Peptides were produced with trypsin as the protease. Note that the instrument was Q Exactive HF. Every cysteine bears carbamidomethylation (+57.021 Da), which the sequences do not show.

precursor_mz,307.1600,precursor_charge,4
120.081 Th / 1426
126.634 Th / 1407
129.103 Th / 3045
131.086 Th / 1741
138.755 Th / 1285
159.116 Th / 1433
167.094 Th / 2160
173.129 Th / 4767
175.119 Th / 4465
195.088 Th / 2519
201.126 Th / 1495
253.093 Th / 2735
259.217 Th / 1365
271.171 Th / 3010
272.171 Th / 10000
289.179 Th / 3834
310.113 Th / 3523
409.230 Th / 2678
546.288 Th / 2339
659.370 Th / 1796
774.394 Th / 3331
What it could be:
1) GSLGHDIHHPR (prob. 99%)
Modifications: none; Chemical formula: C52H80N20O15; Precursor mass error: -0.3 ppm; Intensity explained: 59%; Cleavages seen: 6 of 10; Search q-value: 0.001; Measured neutral mass: 1224.611 Da
Annotation: 167.094 = int GH-CO; 175.119 = y1; 195.088 = int GH; 253.093 = int HD; 272.171 = y2; 310.113 = int GHD; 409.230 = y3; 546.288 = y4; 659.370 = y5; 774.394 = y6